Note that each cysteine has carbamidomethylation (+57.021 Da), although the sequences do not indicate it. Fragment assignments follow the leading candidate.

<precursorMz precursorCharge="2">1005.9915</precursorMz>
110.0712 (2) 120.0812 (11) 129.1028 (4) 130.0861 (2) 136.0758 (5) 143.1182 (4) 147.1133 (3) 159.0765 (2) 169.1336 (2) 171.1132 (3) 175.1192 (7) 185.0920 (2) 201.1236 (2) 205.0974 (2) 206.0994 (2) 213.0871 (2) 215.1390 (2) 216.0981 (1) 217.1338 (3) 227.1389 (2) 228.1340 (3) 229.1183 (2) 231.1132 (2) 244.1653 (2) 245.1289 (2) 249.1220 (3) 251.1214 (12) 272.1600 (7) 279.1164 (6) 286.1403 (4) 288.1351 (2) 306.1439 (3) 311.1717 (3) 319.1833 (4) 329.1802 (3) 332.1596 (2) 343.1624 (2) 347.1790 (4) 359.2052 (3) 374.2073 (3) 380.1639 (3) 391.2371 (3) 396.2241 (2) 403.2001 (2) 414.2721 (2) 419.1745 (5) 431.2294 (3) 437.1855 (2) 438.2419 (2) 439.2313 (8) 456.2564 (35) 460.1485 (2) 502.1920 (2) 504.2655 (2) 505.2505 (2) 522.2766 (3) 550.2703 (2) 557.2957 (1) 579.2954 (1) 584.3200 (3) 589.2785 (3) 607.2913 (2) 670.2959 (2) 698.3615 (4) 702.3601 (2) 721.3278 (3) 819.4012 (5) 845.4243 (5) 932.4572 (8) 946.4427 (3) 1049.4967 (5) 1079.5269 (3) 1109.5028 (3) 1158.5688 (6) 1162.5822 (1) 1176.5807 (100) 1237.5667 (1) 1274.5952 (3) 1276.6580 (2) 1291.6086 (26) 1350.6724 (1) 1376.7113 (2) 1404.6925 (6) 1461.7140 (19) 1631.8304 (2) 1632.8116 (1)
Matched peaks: [(175.1192, "y(1)"), (359.2052, "y(3)"), (456.2564, "y(4)"), (584.3200, "y(5)"), (698.3615, "y(6)"), (845.4243, "y(7)"), (1176.5807, "y(10)"), (1291.6086, "y(11)"), (1404.6925, "y(12)"), (1461.7140, "y(13)"), (1631.8304, "y(15)"), (279.1164, "b(2)"), (380.1639, "b(3)"), (437.1855, "b(4)"), (550.2703, "b(5)"), (607.2913, "b(6)"), (932.4572, "b(9)"), (1079.5269, "b(10)"), (438.2419, "y(4)-H2O"), (439.2313, "y(4)-NH3"), (1158.5688, "y(10)-H2O"), (419.1745, "b(4)-H2O"), (589.2785, "b(6)-H2O"), (702.3601, "b(7)-H2O"), (251.1214, "a(2)"), (522.2766, "a(5)"), (579.2954, "a(6)"), (143.1182, "GL-CO internal"), (159.0765, "TG internal"), (171.1132, "GL internal"), (185.0920, "PS internal"), (201.1236, "ID-CO internal"), (213.0871, "DP internal"), (217.1338, "PF-CO internal"), (228.1340, "GLG internal"), (229.1183, "ID internal"), (231.1132, "FT-H2O internal"), (245.1289, "PF internal"), (249.1220, "FT internal"), (272.1600, "TGL internal"), (286.1403, "GID internal"), (288.1351, "FTG-H2O internal"), (306.1439, "FTG internal"), (329.1802, "TGLG internal"), (332.1596, "PFS internal"), (721.3278, "PFSFNQ internal"), (120.0812, "imm F")]
First choice: MFTGLGIDPFSFNQPPSR [99%]
Calculated monoisotopic mass: 2009.9669 Da
Bond coverage: 15 of 17
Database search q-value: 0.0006
Neutral mass: 2009.968 Da

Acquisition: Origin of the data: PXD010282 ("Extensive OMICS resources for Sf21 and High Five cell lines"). The study's record names Spodoptera frugiperda and Trichoplusia ni. Sample conditions: strain: Sf21; material: cells; extract: tryptic peptides, high pH reversed-phase prefractionated; method: MaxQuant Andromeda peak list, HCD FTMS. Digestion was done with trypsin. Processing: isotope clusters collapsed and converted to charge 1; other peaks left as measured.